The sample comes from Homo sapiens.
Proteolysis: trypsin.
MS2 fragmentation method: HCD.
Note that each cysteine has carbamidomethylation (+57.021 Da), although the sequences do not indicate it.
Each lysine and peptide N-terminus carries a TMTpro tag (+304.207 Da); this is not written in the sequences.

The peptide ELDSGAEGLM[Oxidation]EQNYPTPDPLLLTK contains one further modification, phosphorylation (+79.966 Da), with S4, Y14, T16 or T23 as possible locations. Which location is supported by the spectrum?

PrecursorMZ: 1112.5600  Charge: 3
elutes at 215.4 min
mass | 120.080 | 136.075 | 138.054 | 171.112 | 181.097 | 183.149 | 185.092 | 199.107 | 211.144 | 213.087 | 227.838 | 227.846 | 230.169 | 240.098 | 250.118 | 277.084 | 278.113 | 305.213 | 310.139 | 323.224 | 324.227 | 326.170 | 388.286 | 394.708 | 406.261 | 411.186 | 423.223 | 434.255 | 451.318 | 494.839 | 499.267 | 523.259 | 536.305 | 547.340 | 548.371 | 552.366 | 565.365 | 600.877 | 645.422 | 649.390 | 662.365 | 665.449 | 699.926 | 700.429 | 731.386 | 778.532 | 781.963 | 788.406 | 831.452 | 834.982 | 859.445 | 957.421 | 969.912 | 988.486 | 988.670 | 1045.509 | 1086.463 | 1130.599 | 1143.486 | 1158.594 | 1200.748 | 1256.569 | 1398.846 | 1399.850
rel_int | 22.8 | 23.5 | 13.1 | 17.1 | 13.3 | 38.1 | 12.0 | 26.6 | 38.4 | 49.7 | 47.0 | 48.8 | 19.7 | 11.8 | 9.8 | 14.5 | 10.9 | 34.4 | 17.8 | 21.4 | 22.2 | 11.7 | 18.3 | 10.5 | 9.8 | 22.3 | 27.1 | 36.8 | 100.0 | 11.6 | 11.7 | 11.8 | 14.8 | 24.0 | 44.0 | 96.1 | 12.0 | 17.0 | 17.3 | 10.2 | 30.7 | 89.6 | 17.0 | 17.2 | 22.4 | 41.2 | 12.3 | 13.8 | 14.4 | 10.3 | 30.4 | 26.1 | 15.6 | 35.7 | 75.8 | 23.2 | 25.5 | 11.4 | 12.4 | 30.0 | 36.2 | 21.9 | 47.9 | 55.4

b_6 at 957.421, b_7 at 1086.463 and b_9 at 1256.569: consistent with S4, not with Y14. The signal assigned to b_6 at 957.421, b_7 at 1086.463 and y_10 at 1398.846 is compatible with S4 and not with T16. Agreement with y_2 at 552.366, y_3 at 665.449 and y_6 at 988.670 is found for S4 but not for T23. The location is S4: ELDS[Phospho]GAEGLM[Oxidation]EQNYPTPDPLLLTK.

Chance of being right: 99%
Annotated peaks: 451.318 y_1, 552.366 y_2, 665.449 y_3, 988.670 y_6, 1399.850 y_10 13C, 213.087 internal PD, 1398.846 y_10, 778.532 y_4, 211.144 internal PL, 183.149 internal PL-CO, 434.255 b_1, 1200.748 y_8, 988.486 b_7-H3PO4, 305.213 whole tag, 662.365 b_3, 859.445 b_6-H3PO4, 1158.594 b_9-H3PO4, 423.223 internal PDPL, 199.107 internal PT, 957.421 b_6, 1086.463 b_7, 547.340 b_2, 136.075 imm Y, 1045.509 b_8-H3PO4, 731.386 b_4-H3PO4, 411.186 internal PTPD, 324.227 internal PLL, 1256.569 b_9, 310.139 internal PDP, 700.429 y_10^2 13C, 171.112 internal GL, 600.877 y_8^2, 699.926 y_10^2, 536.305 internal PDPLL, 277.084 internal M[Oxidation]E, 788.406 b_5-H3PO4, 181.097 internal PT-H2O, 1143.486 b_8, 185.092 internal PD-CO, 326.170 internal DPL, 494.839 y_6^2, 278.113 internal NY, 649.390 internal PDPLLL, 250.118 internal NY-CO, 406.261 a_1